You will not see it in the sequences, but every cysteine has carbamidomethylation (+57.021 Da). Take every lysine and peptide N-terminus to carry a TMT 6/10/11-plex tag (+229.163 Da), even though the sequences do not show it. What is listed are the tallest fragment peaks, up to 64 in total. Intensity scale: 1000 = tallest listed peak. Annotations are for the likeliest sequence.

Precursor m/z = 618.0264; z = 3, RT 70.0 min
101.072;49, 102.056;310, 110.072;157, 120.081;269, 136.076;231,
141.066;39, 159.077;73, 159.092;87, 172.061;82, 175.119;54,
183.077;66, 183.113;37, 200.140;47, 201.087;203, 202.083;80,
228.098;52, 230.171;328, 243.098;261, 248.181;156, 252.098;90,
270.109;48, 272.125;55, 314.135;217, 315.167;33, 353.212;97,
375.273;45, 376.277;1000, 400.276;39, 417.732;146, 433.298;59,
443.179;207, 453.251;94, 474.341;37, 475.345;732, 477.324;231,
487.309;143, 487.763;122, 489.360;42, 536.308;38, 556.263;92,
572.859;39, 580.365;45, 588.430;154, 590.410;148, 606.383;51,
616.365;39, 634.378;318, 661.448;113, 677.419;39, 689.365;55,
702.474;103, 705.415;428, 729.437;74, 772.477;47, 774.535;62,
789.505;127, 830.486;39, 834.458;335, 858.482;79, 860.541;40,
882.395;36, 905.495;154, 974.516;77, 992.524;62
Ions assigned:
mz,ion
376.28,y1
475.35,y2
588.43,y3
702.47,y4
789.51,y5
860.54,y6
400.28,b2
487.31,b3
634.38,b4
705.42,b5
834.46,b6
905.50,b7
992.52,b8
772.48,y5-NH3
616.37,b4-H2O
974.52,b8-H2O
606.38,a4
677.42,a5
141.07,internal AS-H2O
159.08,internal AS
183.08,internal AE-H2O
201.09,internal AE
202.08,internal SN
272.13,internal AEA
315.17,internal SNL
102.06,immonium E
120.08,immonium F
230.17,intact tag
Hits:
#1 GLSFAEASASNLVK (99%)
Theoretical neutral mass: 1851.0508 Da
Share of listed intensity explained: 61%
Backbone bonds with an ion: 12 of 13
Taxon: Oreochromis niloticus
Measured neutral mass: 1851.057 Da
Residues whose order the peaks leave open: G1-L2

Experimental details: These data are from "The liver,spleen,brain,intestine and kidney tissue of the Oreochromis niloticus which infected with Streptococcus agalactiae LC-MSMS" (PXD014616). Biological source: Oreochromis niloticus niloticus. Conditions of this sample: fraction: 5. The protease used was trypsin. Spectra from Q Exactive, fragmentation method HCD.